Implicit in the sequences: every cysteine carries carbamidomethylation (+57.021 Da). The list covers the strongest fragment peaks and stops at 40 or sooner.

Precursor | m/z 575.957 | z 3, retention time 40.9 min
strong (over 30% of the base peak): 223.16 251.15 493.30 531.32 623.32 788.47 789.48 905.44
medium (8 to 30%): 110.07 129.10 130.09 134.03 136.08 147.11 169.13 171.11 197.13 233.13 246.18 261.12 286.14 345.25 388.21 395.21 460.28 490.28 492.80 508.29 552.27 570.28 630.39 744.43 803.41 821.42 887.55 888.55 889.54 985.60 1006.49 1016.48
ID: HIGSIDPTCN[+0.9840]VADVVK (confidence 0.99)
PTMs: deamidation on N10
Molecular formula: C73H120N20O26S
Share of listed intensity explained: 55%
Bonds covered: 12 of 15
Protein's organism: Homo sapiens
Measured neutral mass: 1724.849 Da
Peak assignments:
147.11  y1
246.18  y2
345.25  y3
460.28  y4
531.32  y5
630.39  y6
905.44  y8
1006.49  y9
552.27  y10 2+
251.15  b2
395.21  b4
508.29  b5
623.32  b6
821.42  b8
129.10  y1-H2O
130.09  y1-NH3
490.28  b5-H2O
803.41  b8-H2O
223.16  a2
570.28  precursor-NH3 3+
171.11  internal IG
286.14  internal N[+0.9840]VA
110.07  imm H

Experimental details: Biological source: Homo sapiens. Protease for the digest: trypsin. Acquired with HCD fragmentation.